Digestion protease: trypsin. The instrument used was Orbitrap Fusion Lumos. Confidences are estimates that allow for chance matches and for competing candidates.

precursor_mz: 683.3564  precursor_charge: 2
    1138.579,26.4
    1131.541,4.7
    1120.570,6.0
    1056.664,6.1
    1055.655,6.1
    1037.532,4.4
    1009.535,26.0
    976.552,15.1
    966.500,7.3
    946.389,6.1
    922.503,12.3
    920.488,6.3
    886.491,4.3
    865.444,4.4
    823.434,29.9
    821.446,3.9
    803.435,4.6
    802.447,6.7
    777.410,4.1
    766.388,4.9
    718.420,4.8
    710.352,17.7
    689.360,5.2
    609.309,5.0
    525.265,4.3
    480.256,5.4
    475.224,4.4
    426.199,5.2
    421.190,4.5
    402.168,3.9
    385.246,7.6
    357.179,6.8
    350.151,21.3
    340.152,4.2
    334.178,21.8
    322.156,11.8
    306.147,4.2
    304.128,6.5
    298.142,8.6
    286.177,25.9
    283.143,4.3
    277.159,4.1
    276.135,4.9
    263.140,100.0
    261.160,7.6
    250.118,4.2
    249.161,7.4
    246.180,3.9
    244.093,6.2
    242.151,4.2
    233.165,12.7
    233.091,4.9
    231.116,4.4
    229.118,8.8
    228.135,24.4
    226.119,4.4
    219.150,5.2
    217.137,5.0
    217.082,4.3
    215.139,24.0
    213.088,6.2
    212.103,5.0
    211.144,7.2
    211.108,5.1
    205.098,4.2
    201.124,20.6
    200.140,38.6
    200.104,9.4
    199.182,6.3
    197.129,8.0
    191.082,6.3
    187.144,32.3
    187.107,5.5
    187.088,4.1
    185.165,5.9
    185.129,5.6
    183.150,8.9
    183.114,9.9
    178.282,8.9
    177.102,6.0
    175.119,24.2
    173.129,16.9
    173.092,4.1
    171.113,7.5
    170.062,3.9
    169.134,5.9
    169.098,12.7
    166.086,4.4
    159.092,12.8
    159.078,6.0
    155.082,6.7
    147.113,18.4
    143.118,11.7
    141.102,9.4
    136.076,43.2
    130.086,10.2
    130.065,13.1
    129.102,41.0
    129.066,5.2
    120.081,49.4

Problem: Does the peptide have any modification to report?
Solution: None.

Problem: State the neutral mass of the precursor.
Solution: (m/z − 1.00728) × 2 = 1364.698 Da.

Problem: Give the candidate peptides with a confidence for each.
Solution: NLESVLTEFGTR
Probability correct: 99%

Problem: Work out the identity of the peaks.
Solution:
175.119,y1
480.256,y4
609.309,y5
710.352,y6
823.434,y7
922.503,y8
1009.535,y9
1138.579,y10
228.135,b2
357.179,b3
1120.570,y10-H2O
211.108,b2-NH3
340.152,b3-NH3
426.199,b4-H2O
525.265,b5-H2O
200.140,a2
306.147,int. FGT
120.081,Imm-F

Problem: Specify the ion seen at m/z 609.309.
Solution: What appears at m/z 609.309 is y5, namely the last 5 residues (EFGTR), charge 1+.

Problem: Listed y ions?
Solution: y1, y4, y5, y6, y7, y8, y9 and y10.

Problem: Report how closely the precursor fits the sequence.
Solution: Calc. m/z 683.3541, error +3.4 ppm.

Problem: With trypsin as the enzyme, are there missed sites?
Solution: Zero missed sites.